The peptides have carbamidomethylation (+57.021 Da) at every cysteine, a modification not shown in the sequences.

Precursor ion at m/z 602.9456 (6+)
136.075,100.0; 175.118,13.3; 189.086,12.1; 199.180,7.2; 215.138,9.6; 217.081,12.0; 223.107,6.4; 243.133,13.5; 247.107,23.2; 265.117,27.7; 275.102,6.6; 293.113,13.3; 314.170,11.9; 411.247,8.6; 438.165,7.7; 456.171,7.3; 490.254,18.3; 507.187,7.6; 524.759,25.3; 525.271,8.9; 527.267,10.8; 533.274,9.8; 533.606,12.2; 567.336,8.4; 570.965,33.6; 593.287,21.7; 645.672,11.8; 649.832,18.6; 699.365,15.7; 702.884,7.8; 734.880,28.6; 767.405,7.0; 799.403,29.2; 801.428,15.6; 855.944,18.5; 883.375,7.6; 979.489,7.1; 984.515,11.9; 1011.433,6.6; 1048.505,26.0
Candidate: EYYSEADASHCIQQILEAVLH[Oxidation]CHQM[Oxidation]GVVHR - very low or EYYSEADASH[Oxidation]CIQQILEAVLHCHQM[Oxidation]GVVHR - very low
Peak assignments under the best match:
- imm. Y, 136.075
- a2, 265.117
- y8^2, 490.254
- y1, 175.118
- b2, 293.113
- internal-LEA, 314.170
- y3, 411.247
- y5, 567.336
- b3-H2O, 438.165
- b3, 456.171
- y8, 979.489
- y19^3, 767.405
- b2-H2O, 275.102

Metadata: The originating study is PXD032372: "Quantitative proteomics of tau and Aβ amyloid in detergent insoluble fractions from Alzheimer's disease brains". Sample organism: Homo sapiens. Sample conditions: material: frontal cortex; clinical group: Alzheimer's disease. Enzymatic digestion was performed using trypsin. Spectra were recorded on Orbitrap Eclipse using HCD fragmentation.